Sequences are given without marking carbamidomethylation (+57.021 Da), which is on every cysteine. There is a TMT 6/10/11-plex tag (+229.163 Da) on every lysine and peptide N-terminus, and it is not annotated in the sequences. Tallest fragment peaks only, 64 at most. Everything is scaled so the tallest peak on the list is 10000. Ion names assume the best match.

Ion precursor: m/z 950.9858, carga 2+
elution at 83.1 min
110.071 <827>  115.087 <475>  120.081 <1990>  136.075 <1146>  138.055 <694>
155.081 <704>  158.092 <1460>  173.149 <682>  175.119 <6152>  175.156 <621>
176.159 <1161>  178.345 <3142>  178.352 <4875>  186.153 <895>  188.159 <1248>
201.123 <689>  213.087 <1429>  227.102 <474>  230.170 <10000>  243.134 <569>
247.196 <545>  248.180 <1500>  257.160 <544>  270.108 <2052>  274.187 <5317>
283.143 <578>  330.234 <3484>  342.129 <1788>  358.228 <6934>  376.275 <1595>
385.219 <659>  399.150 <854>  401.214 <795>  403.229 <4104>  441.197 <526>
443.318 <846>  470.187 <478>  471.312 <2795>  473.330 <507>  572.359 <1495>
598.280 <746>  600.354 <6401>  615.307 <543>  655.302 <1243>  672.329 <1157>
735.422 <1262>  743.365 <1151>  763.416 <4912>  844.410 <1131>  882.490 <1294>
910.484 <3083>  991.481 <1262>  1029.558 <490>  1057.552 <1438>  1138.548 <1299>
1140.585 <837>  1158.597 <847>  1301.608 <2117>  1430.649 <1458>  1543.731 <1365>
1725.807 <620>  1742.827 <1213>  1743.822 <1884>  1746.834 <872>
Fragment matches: 120.081 immonium F | 136.075 immonium Y | 155.081 GP internal | 158.092 y1-NH3 | 175.119 y1 | 213.087 PD internal | 230.170 cleaved tag | 243.134 LE internal | 257.160 y2-NH3 | 270.108 GPD internal | 274.187 y2 | 330.234 a1 | 342.129 PDE internal | 358.228 b1 | 385.219 y3-H2O | 399.150 GPDE internal | 403.229 y3 | 441.197 PDEV internal | 443.318 a2 | 471.312 b2 | 572.359 a3 | 598.280 y5-NH3 | 600.354 b3 | 615.307 y5 | 655.302 y6-NH3 | 672.329 y6 | 735.422 a4 | 743.365 y7 | 763.416 b4 | 844.410 y8 | 882.490 a5 | 910.484 b5 | 991.481 y9 | 1029.558 a6 | 1057.552 b6 | 1138.548 y10 | 1140.585 b7-H2O | 1158.597 b7 | 1301.608 y11 | 1430.649 y12 | 1543.731 y13
ID: QLEYFFTAGPDEVR
Estimated probability: 99%
Mods: only the fixed ones
Elemental formula: C85[13C]4H130N19[15N]O26
Monoisotopic mass: 1899.9570 Da
Precursor mass error: +0.0 ppm
Bonds covered: 12 of 13
Precursor neutral mass: 1899.957 Da
Termini: one end was not made by the enzyme
Residues the ladder does not order: P10-D11

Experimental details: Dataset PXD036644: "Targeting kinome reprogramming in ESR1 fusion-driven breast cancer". The study covers Homo sapiens and Mus musculus. Conditions of this sample: material: patient-derived xenograft tumor; clinical group: ER-positive breast cancer; fraction: 04. The proteins had been digested by trypsin. MS/MS on LTQ Orbitrap, fragmentation by HCD.